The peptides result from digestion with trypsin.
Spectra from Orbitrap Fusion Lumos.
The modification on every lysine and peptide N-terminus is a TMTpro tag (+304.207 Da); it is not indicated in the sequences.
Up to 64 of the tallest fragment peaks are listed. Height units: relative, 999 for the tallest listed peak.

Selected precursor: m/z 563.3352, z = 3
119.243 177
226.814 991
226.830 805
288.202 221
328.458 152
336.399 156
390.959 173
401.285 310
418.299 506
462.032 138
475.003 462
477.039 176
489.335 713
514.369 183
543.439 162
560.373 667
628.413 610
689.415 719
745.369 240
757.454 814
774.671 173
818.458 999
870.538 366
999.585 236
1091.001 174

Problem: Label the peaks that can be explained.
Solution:
m/z 288.20: y_2
m/z 401.29: y_3
m/z 514.37: y_4
m/z 628.41: y_5
m/z 757.45: y_6
m/z 870.54: y_7
m/z 999.59: y_8
m/z 418.30: b_1
m/z 489.34: b_2
m/z 560.37: b_3
m/z 689.42: b_4
m/z 818.46: b_5

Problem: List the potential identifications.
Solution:
#1 IAAEEIENLLLR, 99%

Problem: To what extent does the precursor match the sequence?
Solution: Error -0.2 ppm vs. calculated m/z 563.3353.

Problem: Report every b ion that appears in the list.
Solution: b1, b2, b3, b4 and b5.